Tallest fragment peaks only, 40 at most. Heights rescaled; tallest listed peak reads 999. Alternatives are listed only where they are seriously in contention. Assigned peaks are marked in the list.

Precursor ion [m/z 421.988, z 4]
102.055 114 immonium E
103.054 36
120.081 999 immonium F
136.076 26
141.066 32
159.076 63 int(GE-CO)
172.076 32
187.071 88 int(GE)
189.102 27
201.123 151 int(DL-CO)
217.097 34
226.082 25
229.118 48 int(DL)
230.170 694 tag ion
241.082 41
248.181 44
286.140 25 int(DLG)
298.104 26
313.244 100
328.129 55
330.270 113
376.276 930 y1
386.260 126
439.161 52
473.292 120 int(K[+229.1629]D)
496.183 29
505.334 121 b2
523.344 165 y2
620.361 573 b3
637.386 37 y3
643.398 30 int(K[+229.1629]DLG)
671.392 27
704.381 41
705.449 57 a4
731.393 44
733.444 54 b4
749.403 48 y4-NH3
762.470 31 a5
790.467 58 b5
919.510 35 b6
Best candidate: FK[+229.1629]DLGEENFK[+229.1629]
P(correct): 0.99
Modified residues: a TMT 6/10/11-plex tag on K2 and a TMT 6/10/11-plex tag on K10
Chemical formula: C72[13C]8H123N15[15N]2O22
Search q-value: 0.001
Order taken from the database: F1-K2

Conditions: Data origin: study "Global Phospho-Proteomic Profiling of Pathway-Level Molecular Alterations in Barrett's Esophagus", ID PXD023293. The biological source of the sample is Homo sapiens. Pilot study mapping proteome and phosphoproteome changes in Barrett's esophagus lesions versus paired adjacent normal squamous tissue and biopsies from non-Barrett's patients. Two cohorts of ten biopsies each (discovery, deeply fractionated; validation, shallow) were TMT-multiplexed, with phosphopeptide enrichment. Sample details: material: esophageal biopsy; multiplexed: Barrett's esophagus, paired adjacent normal and non-Barrett's control biopsies. Proteins were subjected to digestion with trypsin. Acquisition was done on Q Exactive HF-X. Charge deconvolution was applied to those fragments whose charge was readable.